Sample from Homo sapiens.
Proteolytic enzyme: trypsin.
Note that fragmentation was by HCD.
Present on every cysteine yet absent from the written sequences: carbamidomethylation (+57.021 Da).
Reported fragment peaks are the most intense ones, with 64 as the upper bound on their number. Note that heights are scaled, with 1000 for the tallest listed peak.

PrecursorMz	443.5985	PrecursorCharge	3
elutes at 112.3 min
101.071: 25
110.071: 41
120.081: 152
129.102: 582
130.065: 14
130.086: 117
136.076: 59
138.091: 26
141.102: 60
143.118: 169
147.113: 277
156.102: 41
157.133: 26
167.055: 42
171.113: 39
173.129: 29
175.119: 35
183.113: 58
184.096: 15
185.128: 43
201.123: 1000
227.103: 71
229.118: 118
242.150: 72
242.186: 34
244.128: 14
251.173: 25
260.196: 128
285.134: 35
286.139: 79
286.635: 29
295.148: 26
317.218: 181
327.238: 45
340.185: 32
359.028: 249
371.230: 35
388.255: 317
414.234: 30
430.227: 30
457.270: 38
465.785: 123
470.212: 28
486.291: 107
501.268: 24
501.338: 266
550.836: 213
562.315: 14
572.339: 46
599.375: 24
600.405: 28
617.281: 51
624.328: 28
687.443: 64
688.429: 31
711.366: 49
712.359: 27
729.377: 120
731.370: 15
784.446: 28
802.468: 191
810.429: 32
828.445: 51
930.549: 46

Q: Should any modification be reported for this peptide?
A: Modifications to report: none.

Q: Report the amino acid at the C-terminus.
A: K = lysine.

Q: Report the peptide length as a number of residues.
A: It contains 13 residues.

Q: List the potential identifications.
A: DLGLKDSVLAGLK [very strong]

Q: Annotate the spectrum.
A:
- 147.113: y1
- 260.196: y2
- 317.218: y3
- 388.255: y4
- 501.338: y5
- 251.173: y5++
- 600.405: y6
- 687.443: y7
- 802.468: y8
- 465.785: y9++
- 550.836: y11++
- 229.118: b2
- 286.139: b3
- 729.377: b7
- 828.445: b8
- 129.102: y1-H2O
- 130.086: y1-NH3
- 242.186: y2-H2O
- 371.230: y4-NH3
- 457.270: y9-NH3++
- 624.328: b6-H2O
- 711.366: b7-H2O
- 810.429: b8-H2O
- 201.123: a2
- 143.118: internal LG-CO
- 157.133: internal LA-CO
- 171.113: internal LG
- 185.128: internal LA
- 242.150: internal LAG
- 244.128: internal KD
- 414.234: internal GLKD
- 430.227: internal KDSV